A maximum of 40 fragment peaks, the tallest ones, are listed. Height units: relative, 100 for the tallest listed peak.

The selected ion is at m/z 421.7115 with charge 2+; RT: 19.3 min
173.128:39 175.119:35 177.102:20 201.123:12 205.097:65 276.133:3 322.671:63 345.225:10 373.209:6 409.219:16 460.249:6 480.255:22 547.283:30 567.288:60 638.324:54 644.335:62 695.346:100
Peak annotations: 175.12 -> y1 +R, 409.22 -> y3 +YA, 480.26 -> y4 +A, 567.29 -> y5 +S, 638.32 -> y6 +A, 695.35 -> y7 +G, 205.10 -> b2 +FG, 276.13 -> b3 +A, 177.10 -> a2
Putative IDs:
  FGASAYAR, probability 99%
Modified residues: none | Theoretical neutral mass: 841.4083 Da | Order not fixed by the main ion series: Y6-A7

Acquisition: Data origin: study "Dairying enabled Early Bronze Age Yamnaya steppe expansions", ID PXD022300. Digestion was done with trypsin. Tandem mass spectra were obtained on Q Exactive HF.